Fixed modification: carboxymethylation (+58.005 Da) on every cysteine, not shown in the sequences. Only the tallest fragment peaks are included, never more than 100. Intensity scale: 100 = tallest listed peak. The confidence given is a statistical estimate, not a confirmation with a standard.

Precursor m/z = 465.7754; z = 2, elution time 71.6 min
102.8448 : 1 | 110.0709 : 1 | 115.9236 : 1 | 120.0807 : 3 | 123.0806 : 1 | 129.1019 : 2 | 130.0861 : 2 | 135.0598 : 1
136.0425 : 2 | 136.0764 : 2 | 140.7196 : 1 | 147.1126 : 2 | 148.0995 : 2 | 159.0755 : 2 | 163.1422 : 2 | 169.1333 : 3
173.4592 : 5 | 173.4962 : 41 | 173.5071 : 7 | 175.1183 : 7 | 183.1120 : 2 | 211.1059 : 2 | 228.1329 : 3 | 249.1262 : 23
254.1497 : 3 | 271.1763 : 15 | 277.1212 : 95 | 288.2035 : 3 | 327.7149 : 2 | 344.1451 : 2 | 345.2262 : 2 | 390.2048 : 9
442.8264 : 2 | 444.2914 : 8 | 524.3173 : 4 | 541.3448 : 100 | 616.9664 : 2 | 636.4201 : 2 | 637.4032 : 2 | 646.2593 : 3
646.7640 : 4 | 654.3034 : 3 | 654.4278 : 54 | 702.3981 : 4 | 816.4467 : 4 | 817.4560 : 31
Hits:
1) IM(+31.99)LPGVLR - 45%
2) LM(+31.99)IPGVLR - 45%
The sequence fits with Ile and with Leu.
Measured neutral mass: 929.536 Da
Marked peaks, assuming the first: [(175.1183, "y1+"), (249.1262, "a2+"), (254.1497, "int PGV"), (271.1763, "y5++"), (277.1212, "b2+"), (288.2035, "y2+"), (327.7149, "y6++"), (390.2048, "b3+"), (444.2914, "y4+"), (524.3173, "y5-NH3+"), (541.3448, "y5+"), (637.4032, "y6-NH3+"), (654.4278, "y6+"), (817.4560, "y7+")]

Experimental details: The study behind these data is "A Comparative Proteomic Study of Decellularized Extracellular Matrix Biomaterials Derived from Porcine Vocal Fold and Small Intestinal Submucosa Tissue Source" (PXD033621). Derived from Sus scrofa. Conditions of this sample: material: small intestinal submucosa; treatment: decellularized (commercial). The peptides result from digestion with trypsin. Data were collected on Orbitrap Fusion.